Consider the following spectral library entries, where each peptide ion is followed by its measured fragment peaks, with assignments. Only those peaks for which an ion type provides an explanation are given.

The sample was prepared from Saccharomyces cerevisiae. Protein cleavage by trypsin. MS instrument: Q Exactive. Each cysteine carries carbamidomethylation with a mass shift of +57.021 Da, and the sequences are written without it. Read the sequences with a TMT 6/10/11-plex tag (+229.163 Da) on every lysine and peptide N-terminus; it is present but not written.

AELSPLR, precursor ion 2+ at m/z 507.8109
112.087 : 11 <imm R-17>
157.098 : 15 <internal SP-28>
157.109 : 4 <y1-18>
158.093 : 18 <y1-17>
175.119 : 100 <y1>
183.150 : 15 <internal PL-28>
185.093 : 10 <internal SP>
211.145 : 10 <internal PL>
230.171 : 61 <intact tag>
271.177 : 10 <y2-17>
273.213 : 8 <a1>
288.204 : 2 <y2>
298.177 : 3 <internal LSP>
301.208 : 14 <b1>
368.230 : 36 <y3-17>
385.257 : 9 <y3>
402.256 : 10 <a2>
430.251 : 41 <b2>
455.262 : 6 <y4-17>
472.292 : 7 <y4>
498.807 : 4 <precursor-18^2>
515.340 : 9 <a3>
543.336 : 33 <b3>
585.374 : 24 <y5>
602.372 : 11 <a4>
612.357 : 31 <b4-18>
630.367 : 82 <b4>
709.411 : 3 <b5-18>
714.415 : 10 <y6>
727.421 : 5 <b5>
812.512 : 6 <a6>
840.503 : 6 <b6>
Confidence: 99%

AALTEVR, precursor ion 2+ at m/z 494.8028
112.087 : 14 <imm R-17>
157.109 : 5 <y1-18>
157.134 : 4 <internal AL-28>
158.093 : 31 <y1-17>
175.119 : 98 <y1>
185.129 : 3 <internal AL>
203.103 : 2 <internal TE-28>
215.139 : 4 <internal LT>
230.171 : 88 <intact tag>
231.098 : 6 <internal TE>
257.162 : 20 <y2-17>
273.213 : 14 <a1>
274.188 : 100 <y2>
286.177 : 2 <internal ALT>
301.208 : 24 <b1>
344.250 : 7 <a2>
372.245 : 40 <b2>
403.231 : 2 <y3>
457.335 : 9 <a3>
485.329 : 43 <b3>
485.800 : 3 <precursor-18^2>
487.252 : 4 <y4-17>
504.278 : 5 <y4>
558.383 : 5 <a4>
568.367 : 22 <b4-18>
586.378 : 38 <b4>
617.363 : 7 <y5>
687.425 : 20 <a5>
688.400 : 16 <y6>
697.409 : 12 <b5-18>
715.420 : 64 <b5>
786.494 : 2 <a6>
814.492 : 3 <b6>
Confidence: 99%

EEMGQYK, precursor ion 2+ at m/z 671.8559
136.076 : 8 <imm Y>
186.088 : 3 <internal GQ>
230.171 : 100 <intact tag>
331.219 : 17 <a1>
359.214 : 31 <b1>
376.276 : 32 <y1>
460.261 : 9 <a2>
488.256 : 30 <b2>
521.331 : 2 <y2-18>
539.340 : 33 <y2>
591.302 : 3 <a3>
619.297 : 10 <b3>
650.372 : 2 <y3-17>
662.853 : 4 <precursor-18^2>
663.344 : 3 <precursor-17^2>
667.400 : 3 <y3>
676.319 : 12 <b4>
724.421 : 16 <y4>
776.381 : 13 <a5>
804.377 : 42 <b5>
855.460 : 14 <y5>
939.443 : 3 <a6>
966.499 : 2 <y6-18>
967.437 : 11 <b6>
984.505 : 15 <y6>
Confidence: 99%

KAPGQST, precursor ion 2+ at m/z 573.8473
120.066 : 16 <y1>
189.087 : 10 <y2-18>
207.098 : 9 <y2>
230.171 : 100 <intact tag>
283.141 : 17 <internal PGQ>
317.146 : 6 <y3-18>
354.178 : 7 <internal APGQ>
370.173 : 7 <internal PGQS>
406.774 : 52 <b4^2>
470.803 : 85 <b5^2>
472.204 : 7 <y5-17>
489.231 : 28 <y5>
505.315 : 8 <b6-18^2>
514.320 : 30 <b6^2>
559.435 : 16 <a1>
560.267 : 18 <y6>
564.843 : 13 <precursor-18^2>
565.338 : 22 <precursor-17^2>
587.429 : 51 <b1>
630.471 : 15 <a2>
658.466 : 28 <b2>
812.539 : 14 <b4>
912.607 : 4 <a5>
940.599 : 6 <b5>
Confidence: 90%